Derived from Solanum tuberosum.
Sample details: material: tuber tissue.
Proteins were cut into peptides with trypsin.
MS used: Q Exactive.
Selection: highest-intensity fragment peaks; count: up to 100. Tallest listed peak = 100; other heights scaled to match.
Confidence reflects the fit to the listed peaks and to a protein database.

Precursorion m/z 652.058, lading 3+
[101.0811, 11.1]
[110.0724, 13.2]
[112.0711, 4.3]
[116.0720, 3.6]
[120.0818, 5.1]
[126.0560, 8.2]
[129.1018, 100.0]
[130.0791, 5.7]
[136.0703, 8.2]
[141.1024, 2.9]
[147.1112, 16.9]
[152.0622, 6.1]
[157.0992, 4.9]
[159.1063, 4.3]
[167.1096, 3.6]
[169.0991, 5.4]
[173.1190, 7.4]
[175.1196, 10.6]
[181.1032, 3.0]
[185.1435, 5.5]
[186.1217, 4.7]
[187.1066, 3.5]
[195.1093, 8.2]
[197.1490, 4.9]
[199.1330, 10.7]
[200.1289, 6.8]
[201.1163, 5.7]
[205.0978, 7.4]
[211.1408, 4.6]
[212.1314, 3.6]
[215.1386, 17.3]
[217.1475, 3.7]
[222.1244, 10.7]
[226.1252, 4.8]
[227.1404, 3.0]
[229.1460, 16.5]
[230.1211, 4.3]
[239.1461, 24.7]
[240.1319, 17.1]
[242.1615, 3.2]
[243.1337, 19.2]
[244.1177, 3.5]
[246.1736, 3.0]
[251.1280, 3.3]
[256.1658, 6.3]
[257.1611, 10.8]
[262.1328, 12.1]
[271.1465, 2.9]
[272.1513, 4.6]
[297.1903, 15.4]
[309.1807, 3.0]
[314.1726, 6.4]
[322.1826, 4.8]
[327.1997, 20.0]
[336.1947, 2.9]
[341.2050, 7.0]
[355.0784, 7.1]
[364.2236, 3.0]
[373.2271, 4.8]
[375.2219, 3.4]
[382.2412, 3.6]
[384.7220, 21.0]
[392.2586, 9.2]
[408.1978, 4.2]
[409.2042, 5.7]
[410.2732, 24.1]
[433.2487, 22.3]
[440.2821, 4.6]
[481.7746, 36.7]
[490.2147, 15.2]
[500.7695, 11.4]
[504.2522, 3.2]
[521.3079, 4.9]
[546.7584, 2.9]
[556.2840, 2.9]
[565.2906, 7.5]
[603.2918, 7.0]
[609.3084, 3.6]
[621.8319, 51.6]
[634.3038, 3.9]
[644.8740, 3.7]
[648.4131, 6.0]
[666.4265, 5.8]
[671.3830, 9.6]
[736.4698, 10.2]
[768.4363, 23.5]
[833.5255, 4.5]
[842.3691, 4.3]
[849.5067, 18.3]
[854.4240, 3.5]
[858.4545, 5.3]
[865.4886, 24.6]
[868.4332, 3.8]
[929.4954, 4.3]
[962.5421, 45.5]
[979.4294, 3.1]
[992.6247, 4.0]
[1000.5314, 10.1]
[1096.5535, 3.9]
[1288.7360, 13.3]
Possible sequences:
1. KQPAKLPTKPPPPTQAVR	99%
Mods: none
Molecular formula: C89H152N26O23
Neutral mass: 1953.152 Da
Annotated peaks: 169.0991 = b3-NH3^2 | 175.1196 = y1 | 240.1319 = b2-NH3 | 257.1611 = b2 | 297.1903 = int PAK | 336.1947 = y6^2 | 382.2412 = b7^2 | 384.7220 = y7^2 | 410.2732 = int PAKL | 433.2487 = y8^2 | 481.7746 = y9^2 | 521.3079 = int PTKPP | 644.8740 = y12^2 | 648.4131 = b6-H2O | 666.4265 = b6 | 671.3830 = y6 | 768.4363 = y7 | 849.5067 = y16^2 | 865.4886 = y8 | 962.5421 = y9 | 992.6247 = b9 | 1288.7360 = y12